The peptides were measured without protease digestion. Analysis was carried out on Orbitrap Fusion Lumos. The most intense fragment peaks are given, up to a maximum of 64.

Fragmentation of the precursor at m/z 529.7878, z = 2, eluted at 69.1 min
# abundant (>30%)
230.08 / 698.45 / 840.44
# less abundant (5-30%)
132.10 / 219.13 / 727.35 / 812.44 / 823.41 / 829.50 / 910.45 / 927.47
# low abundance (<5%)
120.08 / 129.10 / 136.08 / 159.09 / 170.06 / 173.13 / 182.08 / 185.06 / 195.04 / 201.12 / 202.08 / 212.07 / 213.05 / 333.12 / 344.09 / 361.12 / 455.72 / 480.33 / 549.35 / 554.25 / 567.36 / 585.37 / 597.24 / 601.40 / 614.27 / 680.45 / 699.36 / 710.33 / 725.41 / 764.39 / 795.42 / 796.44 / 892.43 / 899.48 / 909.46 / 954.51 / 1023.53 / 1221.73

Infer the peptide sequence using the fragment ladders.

The precursor at m/z 529.7878 with charge 2+ has a neutral mass of 1057.561 Da.

y series, read from the C-terminus, beginning at water plus a proton (19.018):
y1 132.10: +113.08 = L/I
y2 219.13: +87.03 = S
y 601.40: +382.27 = an unresolved gap
y 698.45: +97.05 = P
y 829.50: +131.05 = M
From the last y ion up to MH+: 229.07 = maybe D + N; order not shown

b series, reading in from the N-terminus, initial value a proton (1.007):
b2 230.08: +229.07 = maybe D + N; order not shown
b3 361.12: +131.04 = M
b5 614.27: +253.15 = maybe P + R; order not shown
b6 727.35: +113.08 = L/I
b7 840.44: +113.09 = L/I
b8 927.47: +87.03 = S
How far from the last b ion to MH+ minus water? 113.09 = L/I

The complement of y 601.40 lies 156.09 from b 614.27: R

These steps get as far as <gap 229.07>MPRLLSL, leaving the gaps open. Leu and Ile weigh the same, so both are written L.

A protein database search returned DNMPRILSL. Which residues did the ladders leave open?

The gap of 229.07 is DN, calculated 229.070.
Peptide mass: 1057.559 Da (calculated).

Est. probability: 0.99
Peak identities: 698.45 -> y6, 230.08 -> b2, 840.44 -> b7, 829.50 -> y7, 219.13 -> y2, 927.47 -> b8, 812.44 -> a7, 823.41 -> b7-NH3, 727.35 -> b6, 132.10 -> y1, 910.45 -> b8-NH3, 213.05 -> b2-NH3, 614.27 -> b5, 202.08 -> a2, 212.07 -> b2-H2O, 710.33 -> b6-NH3, 680.45 -> y6-H2O, 567.36 -> internal PRILS, 909.46 -> b8-H2O, 201.12 -> y2-H2O, 601.40 -> y5, 361.12 -> b3, 699.36 -> a6, 899.48 -> a8, 480.33 -> internal PRIL, 597.24 -> b5-NH3, 344.09 -> b3-NH3, 333.12 -> a3, 455.72 -> b8-NH3++